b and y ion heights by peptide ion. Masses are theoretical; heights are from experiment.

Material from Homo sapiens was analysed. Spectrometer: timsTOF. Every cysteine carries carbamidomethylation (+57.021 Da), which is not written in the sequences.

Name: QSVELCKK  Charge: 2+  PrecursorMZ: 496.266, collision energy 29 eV
(275.208 14) y2
(315.166 44) b3
(435.238 37) y3
(444.209 39) b4
(548.323 42) y4
(677.365 100) y5
(717.324 12) b6
(776.433 34) y6
(845.419 17) b7
(863.466 56) y7

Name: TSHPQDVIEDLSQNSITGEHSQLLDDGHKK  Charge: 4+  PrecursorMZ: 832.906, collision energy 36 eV
(639.333 43) y11 2+
(666.284 90) b6
(765.353 45) b7
(878.437 57) b8
(882.947 100) y16 2+
(925.510 37) y8
(939.969 76) y17 2+
(1047.514 63) y19 2+
(1122.506 72) b10
(1161.570 41) y21 2+
(1235.590 45) b11

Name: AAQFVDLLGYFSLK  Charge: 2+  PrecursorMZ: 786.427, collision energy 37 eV
(271.140 22) b3
(347.229 38) y3
(418.208 22) b4
(494.297 33) y4
(517.277 58) b5
(632.304 40) b6
(657.361 18) y5
(714.382 100) y6
(745.388 27) b7
(827.466 27) y7
(858.472 39) b8
(940.550 27) y8
(1055.577 37) y9
(1078.557 27) b10
(1154.646 25) y10
(1301.714 15) y11

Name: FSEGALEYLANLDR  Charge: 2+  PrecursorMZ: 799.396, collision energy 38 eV
(235.108 65) b2
(290.146 37) y2
(364.150 48) b3
(403.230 60) y3
(421.172 35) b4
(492.209 40) b5
(517.273 30) y4
(588.310 67) y5
(605.293 48) b6
(701.394 51) y6
(734.336 64) b7
(864.457 100) y7
(897.399 31) b8
(993.500 61) y8
(1010.483 43) b9
(1081.520 24) b10
(1106.584 27) y9
(1177.621 75) y10
(1195.563 40) b11
(1234.643 48) y11
(1308.647 21) b12
(1423.674 32) b13

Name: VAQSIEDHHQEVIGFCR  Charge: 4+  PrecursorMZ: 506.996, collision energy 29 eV
(270.123 64) y4 2+
(335.150 18) y2
(376.200 16) y6 2+
(482.218 54) y3
(509.241 45) b9 2+
(539.240 100) y4
(573.280 37) y9 2+
(628.330 68) b6
(637.792 30) b11 2+
(641.809 41) y10 2+
(652.324 63) y5
(687.326 19) b12 2+
(699.323 53) y11 2+
(743.357 39) b7
(751.392 23) y6
(820.386 28) y13 2+
(863.902 27) y14 2+
(880.416 20) b8
(880.435 32) y7
(1008.493 12) y8
(1017.475 39) b9
(1145.533 18) b10
(1145.552 16) y9

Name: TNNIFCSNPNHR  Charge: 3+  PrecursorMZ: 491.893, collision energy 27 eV
(262.140 100) y4 2+
(319.162 27) y5 2+
(426.221 46) y3
(442.693 98) y7 2+
(443.225 49) b4
(516.227 72) y8 2+
(523.274 91) y4
(572.769 53) y9 2+
(590.293 17) b5
(629.791 56) y10 2+
(637.316 55) y5
(686.812 51) y11 2+
(724.349 99) y6
(884.379 96) y7
(1031.448 35) y8

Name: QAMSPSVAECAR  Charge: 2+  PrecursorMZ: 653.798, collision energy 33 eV
(331.143 47) b3
(406.187 21) y3
(418.175 30) b4
(515.228 32) b5
(535.229 46) y4
(602.260 31) b6
(606.266 100) y5
(701.329 31) b7
(705.335 17) y6
(792.367 32) y7
(889.420 86) y8
(976.452 23) y9
(1107.492 29) y10

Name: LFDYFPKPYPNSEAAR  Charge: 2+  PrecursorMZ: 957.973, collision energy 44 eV
(261.160 100) b2
(317.193 96) y3
(376.187 88) b3
(539.250 52) b4
(686.318 73) b5
(744.363 100) y7
(783.371 38) b6
(907.427 45) y8
(911.466 74) b7
(1004.480 77) y9
(1132.575 66) y10
(1229.627 67) y11

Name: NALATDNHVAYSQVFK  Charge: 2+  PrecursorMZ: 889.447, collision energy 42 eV
(299.171 70) b3
(471.256 81) b5
(586.283 49) b6
(608.340 38) y5
(771.404 59) y6
(842.441 64) y7
(936.453 67) b9
(941.509 29) y8
(1007.490 35) b10
(1078.568 100) y9
(1408.686 82) y12
(1479.723 29) y13

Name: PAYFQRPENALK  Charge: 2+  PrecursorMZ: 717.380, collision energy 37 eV
(260.197 88) y2
(331.234 85) y3
(332.160 53) b3
(445.277 83) y4
(479.229 38) b4
(574.320 66) y5
(607.287 49) b5
(671.372 46) y6
(763.389 33) b6
(827.473 37) y7
(860.441 54) b7
(955.532 72) y8
(989.484 100) b8
(1102.600 52) y9
(1103.527 76) b9
(1174.564 87) b10
(1265.664 92) y10
(1287.648 52) b11
(1336.701 57) y11

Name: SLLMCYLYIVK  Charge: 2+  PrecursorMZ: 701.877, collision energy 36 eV
(201.123 33) b2
(246.181 19) y2
(314.207 36) b3
(359.265 35) y3
(445.248 25) b4
(522.329 100) y4
(605.279 13) b5
(635.413 27) y5
(768.342 15) b6
(798.476 28) y6
(881.426 23) b7
(958.507 73) y7
(1044.489 30) b8
(1089.547 57) y8
(1202.631 19) y9

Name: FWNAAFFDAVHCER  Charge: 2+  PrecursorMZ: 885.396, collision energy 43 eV
(334.155 87) b2
(448.198 22) b3
(464.192 75) y3
(519.235 88) b4
(590.272 25) b5
(601.251 70) y4
(700.320 100) y5
(737.341 100) b6
(771.357 59) y6
(886.384 49) y7
(1033.452 53) y8
(1169.542 50) b10
(1180.520 30) y9
(1251.557 54) y10
(1322.595 29) y11
(1436.638 45) y12